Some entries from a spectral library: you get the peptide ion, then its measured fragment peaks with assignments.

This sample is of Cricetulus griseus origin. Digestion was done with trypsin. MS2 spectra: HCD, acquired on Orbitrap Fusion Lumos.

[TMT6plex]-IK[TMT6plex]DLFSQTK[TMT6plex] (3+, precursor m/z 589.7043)
120.081=0.115 immonium F
147.076=0.067
173.150=0.060
175.119=0.048
176.160=0.047
178.262=0.459
186.153=0.057
188.160=0.029
212.103=0.030
230.170=1.000 tag ion
248.181=0.497
251.150=0.036
280.220=0.031
280.722=0.050
294.218=0.036
301.207=0.045
301.243=0.028
315.259=0.158 a_1
329.239=0.056
343.255=0.247 b_1
350.760=0.033 b_2++
376.276=0.284 y_1
377.239=0.045
407.772=0.062
408.273=0.484 b_3++
413.800=0.030
428.298=0.031
428.343=0.036
447.313=0.060
450.819=0.033
456.338=0.128
463.309=0.033
464.815=0.114 b_4++
475.343=0.028
476.307=0.048
477.324=0.118 y_2
484.819=0.090
485.321=0.118
489.360=0.033
490.323=0.045
491.327=0.046
504.335=0.079
519.258=0.031
520.856=0.033
524.353=0.085
525.305=0.041
532.331=0.042
534.353=0.044
534.854=0.044
538.350=0.096 b_5++
570.372=0.033
572.397=0.028
575.371=0.115
581.328=0.043
581.866=0.068 b_6++
584.031=0.033 parent-NH3+++
586.377=0.035 internal K[TMT6plex]DL
587.428=0.056
603.407=0.172
605.381=0.038 y_3
615.697=0.047
631.898=0.039
644.059=0.041
645.894=0.043 b_7++
653.895=0.032
658.413=0.048
660.426=0.040
661.421=0.041
670.901=0.029
671.402=0.051
674.404=0.029 y_4-H2O
689.747=0.036
692.414=0.124 y_4
696.420=0.032 b_8++
712.929=0.050 y_8++
717.416=0.028
722.440=0.155
734.926=0.027
769.471=0.046
796.484=0.033
797.987=0.040
799.455=0.027
805.491=0.392
806.994=0.250
815.539=0.054 b_3
816.508=0.031
835.524=0.136
839.483=0.096 y_5
893.581=0.028
920.575=0.030
928.621=0.027 b_4
948.604=0.053
952.566=0.085 y_6
1019.646=0.330
1023.653=0.056
1067.593=0.029 y_7
1075.690=0.030 b_5
1452.849=0.097
1456.866=0.081
1458.860=0.063
Est. probability: 0.99

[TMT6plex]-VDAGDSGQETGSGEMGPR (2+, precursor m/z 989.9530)
122.702=0.018
140.082=0.034
158.093=0.042 y_1-NH3
173.150=0.047
174.482=0.019
175.119=0.079 y_1
175.156=0.022
176.160=0.033
178.259=0.759
178.266=0.120
186.087=0.031 internal GQ
186.153=0.067
187.072=0.037 internal DA
188.160=0.052
189.498=0.018
212.139=0.049
212.868=0.019
215.114=0.048
229.187=0.033
230.170=0.819 tag ion
242.186=0.022
246.108=0.034 internal TGS
246.690=0.023
248.181=0.051
255.145=0.228 y_2-NH3
264.895=0.022
265.918=0.026
272.172=0.063 y_2
287.171=0.036
295.139=0.028
301.244=0.346 a_1
312.167=0.228 y_3-NH3
329.194=0.119 y_3
329.239=0.271 b_1
330.754=0.026
346.266=0.032
372.281=0.028
414.161=0.034
443.207=0.128 y_4-NH3
443.264=0.028
444.265=0.882 b_2
460.233=0.418 y_4
482.335=0.025
487.309=0.054 a_3
494.421=0.022
515.303=0.118 b_3
522.722=0.028
572.325=0.096 b_4
586.029=0.027
589.277=0.040 y_5
604.273=0.022
615.366=0.085
631.961=0.029
633.268=0.028
646.298=0.046 y_6
686.350=0.035
687.352=0.542 b_5
733.328=0.043 y_7
746.389=0.028 a_6
774.384=0.123 b_6
790.352=0.130 y_8
796.660=0.023
800.132=0.025
831.405=0.094 b_7
847.374=0.033
848.429=0.062
891.399=0.324 y_9
931.471=0.081 a_8
959.464=0.191 b_8
967.935=0.043
974.952=0.025
980.948=0.122 parent-H2O++
1002.431=0.039 y_10-H2O
1020.440=0.078 y_10
1088.507=0.146 b_9
1131.474=0.032 y_11-NH3
1148.502=0.057 y_11
1171.538=0.044 b_10-H2O
1189.559=0.072 b_10
1205.524=0.151 y_12
1248.531=0.033
1274.546=0.080 y_13-H2O
1292.555=1.000 y_13
1310.345=0.027
1407.582=0.073 y_14
1462.764=0.041
1464.603=0.171 y_15
1491.640=0.040
1517.630=0.069 y_16-H2O
1519.672=0.126 b_14
1535.641=0.677 y_16
1633.641=0.033 y_17-NH3
1650.670=0.333 y_17
1668.687=0.029
1749.739=0.077
1803.755=0.054
1805.771=0.067
1820.771=0.122
1821.770=0.293
1823.783=0.206
Est. probability: 0.99

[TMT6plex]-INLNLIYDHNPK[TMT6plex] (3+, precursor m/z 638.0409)
120.081=0.014
136.076=0.097 immonium Y
173.150=0.025
175.119=0.031
175.156=0.018
178.262=0.060
186.153=0.020
188.160=0.020
200.140=0.017 internal NL-CO
207.088=0.040
225.098=0.048 internal DH-CO
228.135=0.046 internal NL
230.171=0.453 tag ion
235.083=0.031
236.067=0.016
237.168=0.018 y_2++
248.181=0.085
252.109=0.101 internal HN
253.093=0.066 internal DH
263.184=0.017
277.163=0.095
285.695=0.013
287.192=0.027
315.260=0.059 a_1
316.206=0.014
319.210=0.022
330.271=0.015
342.178=0.018 internal NLN
342.716=0.039
343.255=0.100 b_1
362.720=0.023 y_4++
365.240=0.022
367.137=0.023 internal DHN
372.282=0.017
376.277=0.355 y_1
386.261=0.020
393.234=0.038
398.147=0.021
399.258=0.028
400.276=0.040
416.157=0.036 internal YDH
455.262=0.020 internal NLNL
455.318=0.014 y_2-H2O
457.298=0.225 b_2
472.326=0.019
473.329=1.000 y_2
489.361=0.024
499.345=0.014
500.349=0.019
513.330=0.013
529.319=0.019
530.201=0.024 internal YDHN
539.340=0.019
542.388=0.068 a_3
569.362=0.031 y_3-H2O
570.346=0.040 y_3-NH3
570.382=0.199 b_3
587.373=0.164 y_3
598.341=0.033
602.445=0.021
603.448=0.034
606.368=0.022
618.346=0.014
656.430=0.061 a_4
663.377=0.015 b_9++
667.399=0.013 b_4-NH3
671.393=0.030
672.397=0.066
673.400=0.067
684.425=0.708 b_4
724.431=0.065 y_4
731.430=0.022
769.514=0.129 a_5
775.496=0.024
776.499=0.027
780.483=0.015 b_5-NH3
785.482=0.020
786.484=0.028
797.509=0.511 b_5
839.458=0.036 y_5
875.568=0.018
882.599=0.027 a_6
883.537=0.097
893.568=0.015 b_6-NH3
899.568=0.024
910.594=0.187 b_6
1002.522=0.054 y_6
1045.667=0.021 a_7
1046.599=0.017
1046.675=0.028
1073.657=0.046 b_7
1116.708=0.025
1117.634=0.021
1117.713=0.059
1118.715=0.064
1119.637=0.025
1120.720=0.081
1121.643=0.033
1171.658=0.024 b_8-NH3
1188.683=0.198 b_8
Est. probability: 0.99

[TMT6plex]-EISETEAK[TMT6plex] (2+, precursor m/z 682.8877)
134.405=0.014
134.516=0.019
155.126=0.033
156.123=0.020
157.133=0.016
173.150=0.087
175.119=0.025
175.156=0.049
178.262=0.133
184.097=0.017
186.153=0.054
188.160=0.077
201.123=0.016 internal IS
217.082=0.014 internal SE
218.150=0.017
229.167=0.020
229.186=0.015
230.170=1.000 tag ion
230.177=0.015
231.097=0.016 internal ET
247.129=0.028
248.181=0.204
300.119=0.015
313.245=0.014
331.218=0.367 a_1
358.210=0.015
359.213=0.975 b_1
376.276=0.379 y_1
429.161=0.019
444.302=0.206 a_2
447.313=0.489 y_2
458.293=0.025
472.297=0.365 b_2
515.342=0.014
522.288=0.019
523.286=0.023
531.335=0.051 a_3
541.319=0.035 b_3-H2O
558.345=0.041 y_3-H2O
559.330=0.223 b_3
576.356=0.228 y_3
629.362=0.014
629.862=0.048
633.379=0.019
634.323=0.022
642.366=0.028
650.898=0.027
659.392=0.018 y_4-H2O
660.377=0.142 y_4-NH3
662.320=0.026
667.882=0.020
670.361=0.044 b_4-H2O
673.883=0.170 parent-H2O++
677.403=0.317 y_4
688.372=0.361 b_4
706.384=0.014
736.354=0.028
738.363=0.024
739.361=0.031
745.393=0.048
751.404=0.069
761.425=0.057 a_5
771.409=0.050 b_5-H2O
788.436=0.046 y_5-H2O
789.420=0.249 b_5
801.926=0.014
806.447=0.150 y_5
815.926=0.034
849.441=0.025
852.444=0.019
874.435=0.032
875.468=0.039 y_6-H2O
890.468=0.154 a_6
893.479=0.566 y_6
900.452=0.086 b_6-H2O
918.462=0.455 b_6
961.505=0.042 a_7
971.487=0.021 b_7-H2O
988.553=0.033 y_7-H2O
989.499=0.245 b_7
1006.562=0.409 y_7
1007.510=0.094
1048.517=0.017
1050.517=0.016
1054.539=0.014
1056.531=0.023
1117.597=0.042
1135.605=0.184
1164.619=0.014
1166.621=0.015
1177.621=0.020
1179.624=0.014
1188.631=0.042
1189.627=0.067
1190.627=0.071
1192.633=0.120
1206.642=0.347
1207.644=0.523
1209.652=0.514
1210.649=0.696
Est. probability: 0.99